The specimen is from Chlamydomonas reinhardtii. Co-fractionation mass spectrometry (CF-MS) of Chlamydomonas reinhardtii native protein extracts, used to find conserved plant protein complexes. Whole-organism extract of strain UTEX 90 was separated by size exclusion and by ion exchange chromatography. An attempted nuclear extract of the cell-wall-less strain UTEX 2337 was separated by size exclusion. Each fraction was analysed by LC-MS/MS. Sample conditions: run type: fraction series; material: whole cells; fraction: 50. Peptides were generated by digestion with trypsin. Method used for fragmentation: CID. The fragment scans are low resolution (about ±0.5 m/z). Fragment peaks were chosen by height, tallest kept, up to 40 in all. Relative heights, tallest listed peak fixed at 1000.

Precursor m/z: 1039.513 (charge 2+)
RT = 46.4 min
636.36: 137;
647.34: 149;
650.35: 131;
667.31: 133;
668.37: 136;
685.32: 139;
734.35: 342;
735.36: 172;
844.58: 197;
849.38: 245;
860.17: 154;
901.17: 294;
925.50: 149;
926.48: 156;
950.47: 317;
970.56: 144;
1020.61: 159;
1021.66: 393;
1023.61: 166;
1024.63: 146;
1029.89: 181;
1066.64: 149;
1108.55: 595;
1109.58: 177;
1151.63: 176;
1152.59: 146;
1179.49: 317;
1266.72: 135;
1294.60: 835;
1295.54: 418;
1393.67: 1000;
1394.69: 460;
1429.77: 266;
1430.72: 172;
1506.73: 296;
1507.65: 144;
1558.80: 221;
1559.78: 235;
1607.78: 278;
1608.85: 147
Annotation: 647.34 -> y6 | 667.31 -> b7-H2O | 668.37 -> b7-NH3 | 685.32 -> b7 | 734.35 -> y7 | 735.36 -> y7 iso1 | 849.38 -> y8 | 950.47 -> y9 | 970.56 -> b10 | 1023.61 -> b11-H2O | 1108.55 -> y11 | 1109.58 -> y11 iso1 | 1179.49 -> y12 | 1294.60 -> y13 | 1295.54 -> y13 iso1 | 1393.67 -> y14 | 1394.69 -> y14 iso1 | 1506.73 -> y15 | 1507.65 -> y15 iso1 | 1607.78 -> y16 | 1608.85 -> y16 iso1
Proposed sequence: VSGNLTIVDAASTDSAMQAAR, very strong
Mods: none
Formula: C84H144N26O33S
Calculated mass: 2077.0110 Da
Share of listed intensity explained: 65%
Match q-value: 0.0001
Organism: Chlamydomonas reinhardtii